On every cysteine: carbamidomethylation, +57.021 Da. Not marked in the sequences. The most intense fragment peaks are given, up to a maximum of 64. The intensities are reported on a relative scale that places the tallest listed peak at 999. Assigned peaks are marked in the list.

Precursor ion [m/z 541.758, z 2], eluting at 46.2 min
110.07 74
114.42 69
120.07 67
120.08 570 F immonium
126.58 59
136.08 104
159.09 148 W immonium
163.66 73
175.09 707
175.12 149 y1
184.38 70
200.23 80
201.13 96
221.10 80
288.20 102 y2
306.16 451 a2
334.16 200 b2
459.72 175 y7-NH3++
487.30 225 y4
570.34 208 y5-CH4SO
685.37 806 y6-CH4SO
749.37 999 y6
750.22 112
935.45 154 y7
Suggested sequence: FWDM[Oxidation]AQLR
Probability correct: 0.99
Modifications: oxidation on M4
Calculated monoisotopic mass: 1081.5015 Da
Share of listed intensity explained: 72%
Backbone bonds with an ion: 5 of 7
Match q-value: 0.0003
Protein: WD repeat-containing protein 55 (WDR55, Q9H6Y2)
Position in protein: 321-328
Taxon: Homo sapiens
Precursor neutral mass: 1081.501 Da

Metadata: Biological source: Homo sapiens. The sample: strain: RPMI8226; material: myeloma cell line immunoprecipitate; genotype: transfected with HA-EZH2 plasmid; treatment: anti-HA immunoprecipitation (bait HA-EZH2); extract: anti-HA immunoprecipitate, SDS-PAGE gel band, trypsin digest. The sample was digested using trypsin. Tandem mass spectra were obtained on LTQ Orbitrap by means of HCD fragmentation.